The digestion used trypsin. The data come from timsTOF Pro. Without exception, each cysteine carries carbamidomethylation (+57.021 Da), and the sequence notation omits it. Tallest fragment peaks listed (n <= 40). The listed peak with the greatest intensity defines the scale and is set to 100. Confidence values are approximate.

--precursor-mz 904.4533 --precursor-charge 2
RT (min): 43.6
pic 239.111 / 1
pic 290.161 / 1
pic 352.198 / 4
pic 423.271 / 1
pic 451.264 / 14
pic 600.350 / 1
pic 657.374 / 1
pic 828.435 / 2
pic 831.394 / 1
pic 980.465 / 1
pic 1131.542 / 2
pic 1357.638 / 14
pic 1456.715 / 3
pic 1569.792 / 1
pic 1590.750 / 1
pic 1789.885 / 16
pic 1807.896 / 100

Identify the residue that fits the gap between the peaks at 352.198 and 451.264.
Taking the difference yields 99.066, in agreement with valine (V), residue mass 99.068.

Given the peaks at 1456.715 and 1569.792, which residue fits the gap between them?
Between the peaks lies a gap of 113.077, matching leucine or isoleucine (L/I), for which the residue mass is 113.084.

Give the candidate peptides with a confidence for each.
1) HTIVPESTDGNGPVWAK (prob. 0.99)

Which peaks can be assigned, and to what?
239.111 (b2); 352.198 (b3); 423.271 (a4); 451.264 (b4); 600.350 (y5); 657.374 (y6); 828.435 (y8); 831.394 (b16++); 980.465 (b9); 1131.542 (y11); 1357.638 (y13); 1456.715 (y14); 1569.792 (y15); 1590.750 (b15); 1807.896 (parent)

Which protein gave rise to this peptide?
Serotransferrin (LOC115169858, A0A674DA93, Salmo trutta), residues 558 to 574 (other genes whose proteins hold it: 2).

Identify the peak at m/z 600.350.
Assignment for m/z 600.350: y5, i.e. the last 5 residues (PVWAK), charge 1+.

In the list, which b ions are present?
b2, b3, b4, b9, b15 and b16.

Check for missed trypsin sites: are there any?
No.